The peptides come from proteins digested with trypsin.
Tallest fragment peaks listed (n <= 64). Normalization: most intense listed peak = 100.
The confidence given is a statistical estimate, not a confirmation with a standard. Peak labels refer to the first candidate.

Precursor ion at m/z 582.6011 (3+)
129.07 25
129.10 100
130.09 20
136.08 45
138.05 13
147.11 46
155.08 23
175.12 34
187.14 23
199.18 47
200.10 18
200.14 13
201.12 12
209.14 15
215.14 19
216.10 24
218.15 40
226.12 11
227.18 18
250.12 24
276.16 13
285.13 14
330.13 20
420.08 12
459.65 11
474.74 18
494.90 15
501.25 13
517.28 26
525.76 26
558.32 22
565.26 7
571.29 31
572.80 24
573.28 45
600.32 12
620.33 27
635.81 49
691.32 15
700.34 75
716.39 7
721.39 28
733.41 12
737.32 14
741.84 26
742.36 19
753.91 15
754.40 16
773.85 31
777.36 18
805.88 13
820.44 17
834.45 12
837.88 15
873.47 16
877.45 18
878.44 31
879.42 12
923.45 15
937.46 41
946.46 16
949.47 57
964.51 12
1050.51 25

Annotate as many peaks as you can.
175.12 y1 | 501.25 y3 | 600.32 y4 | 571.29 y9++ | 635.81 y10++ | 700.34 y11++ | 773.85 y12++ | 837.88 y14++ | 129.07 b2 | 200.10 b3 | 691.32 y11-H2O++ | 805.88 y14-CH4SO++ | 136.08 imm. Y

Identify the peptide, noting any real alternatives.
1) AGAM[+15.9949]EEGREQAVYYR [99%]

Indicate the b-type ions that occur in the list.
b2 and b3.

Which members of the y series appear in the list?
y1, y3, y4, y9, y10, y11, y12 and y14.

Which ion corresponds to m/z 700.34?
The peak at m/z 700.34 comes from y11++, that is, the last 11 residues (EEGREQAVYYR), charge 2+.

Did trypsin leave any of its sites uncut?
Missed cleavage count: 1; located after R8.